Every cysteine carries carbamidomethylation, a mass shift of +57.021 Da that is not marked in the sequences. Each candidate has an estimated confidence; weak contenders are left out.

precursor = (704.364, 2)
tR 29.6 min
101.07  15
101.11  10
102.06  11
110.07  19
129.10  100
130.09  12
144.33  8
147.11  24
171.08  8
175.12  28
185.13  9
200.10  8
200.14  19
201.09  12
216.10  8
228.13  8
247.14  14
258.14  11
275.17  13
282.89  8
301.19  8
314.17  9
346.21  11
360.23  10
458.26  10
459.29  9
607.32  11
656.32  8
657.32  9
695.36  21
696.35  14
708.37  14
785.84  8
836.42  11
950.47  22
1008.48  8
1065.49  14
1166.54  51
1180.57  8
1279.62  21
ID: KLTDNQTSTMIR
Estimated probability: 0.99
Alternative assignments: none
Modifications: none
Matched intensity: 36%
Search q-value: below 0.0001
Source protein: Protein argonaute-2 (AGO2, A0A671XAF6)
Protein positions: 404-415
Species: Sparus aurata
Annotation: y10 at 1166.54; y1 at 175.12; y8 at 950.47; p-18^2+ at 695.36; y11 at 1279.62; Imm-Q at 101.07; y9 at 1065.49; y6 at 708.37; y7 at 836.42; y5 at 607.32; b4 at 458.26; a1 at 101.11

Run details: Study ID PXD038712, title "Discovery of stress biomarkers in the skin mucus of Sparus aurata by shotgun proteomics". The origin of the sample is Sparus aurata. Protein digestion was performed with trypsin. Data acquired on Q Exactive.